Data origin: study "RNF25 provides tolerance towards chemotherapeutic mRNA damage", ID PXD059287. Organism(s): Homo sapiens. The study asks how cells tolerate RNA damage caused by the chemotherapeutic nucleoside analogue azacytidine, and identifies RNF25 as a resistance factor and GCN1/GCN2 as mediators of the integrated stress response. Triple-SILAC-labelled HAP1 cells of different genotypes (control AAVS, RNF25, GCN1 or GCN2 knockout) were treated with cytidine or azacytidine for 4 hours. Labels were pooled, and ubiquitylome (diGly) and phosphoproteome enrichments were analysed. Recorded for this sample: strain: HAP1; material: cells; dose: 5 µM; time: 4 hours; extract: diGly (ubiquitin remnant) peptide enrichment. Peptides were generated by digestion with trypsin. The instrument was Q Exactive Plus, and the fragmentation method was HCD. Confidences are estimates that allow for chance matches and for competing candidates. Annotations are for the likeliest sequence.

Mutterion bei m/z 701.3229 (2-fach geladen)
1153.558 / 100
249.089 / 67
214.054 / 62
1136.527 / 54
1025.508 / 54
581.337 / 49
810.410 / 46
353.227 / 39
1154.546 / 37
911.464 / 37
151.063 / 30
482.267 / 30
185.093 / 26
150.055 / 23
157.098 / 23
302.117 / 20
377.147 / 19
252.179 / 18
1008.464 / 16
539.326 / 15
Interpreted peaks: 252.18 = y2; 353.23 = y3; 482.27 = y4; 581.34 = y5; 810.41 = y7; 911.46 = y8; 1025.51 = y9; 1153.56 = y10; 249.09 = b2; 377.15 = b3; 1008.46 = y9-NH3; 1136.53 = y10-NH3; 185.09 = b2-CH4SO
Best match: TM(ox)QNTNDVETAR(+6)
Confidence: 0.99
Elemental formula: C47[13C]6H90N18O24S
Monoisotopic mass: 1400.6297 Da
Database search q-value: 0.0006
Observed mass: 1400.631 Da
Order not fixed by the main ion series: T1-M2, N6-D7, A11-R12